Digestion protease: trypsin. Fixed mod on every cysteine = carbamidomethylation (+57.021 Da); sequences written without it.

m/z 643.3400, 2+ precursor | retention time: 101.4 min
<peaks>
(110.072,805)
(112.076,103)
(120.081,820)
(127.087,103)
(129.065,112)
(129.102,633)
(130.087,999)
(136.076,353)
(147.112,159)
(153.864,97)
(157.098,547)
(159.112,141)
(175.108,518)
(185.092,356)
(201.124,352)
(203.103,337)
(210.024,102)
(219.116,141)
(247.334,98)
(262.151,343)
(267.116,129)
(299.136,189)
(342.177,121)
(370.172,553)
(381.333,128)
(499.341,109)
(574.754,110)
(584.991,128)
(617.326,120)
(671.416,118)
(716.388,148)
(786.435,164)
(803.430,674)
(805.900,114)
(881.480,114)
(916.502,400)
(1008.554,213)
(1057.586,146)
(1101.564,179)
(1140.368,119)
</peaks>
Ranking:
* PSNALSVEEIAR	very high
Chemical formula: C54H92N16O20; Monoisotopic mass: 1284.6674 Da; Matched intensity: 28%; Bonds covered: 6 of 11; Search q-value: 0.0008; Measured neutral mass: 1284.665 Da; Residues the ladder does not order: P1-S2, E8-R12
Fragment assignments: 617.33: y_5; 716.39: y_6; 803.43: y_7; 916.50: y_8; 185.09: b_2; 299.14: b_3; 370.17: b_4; 157.10: a_2; 342.18: a_4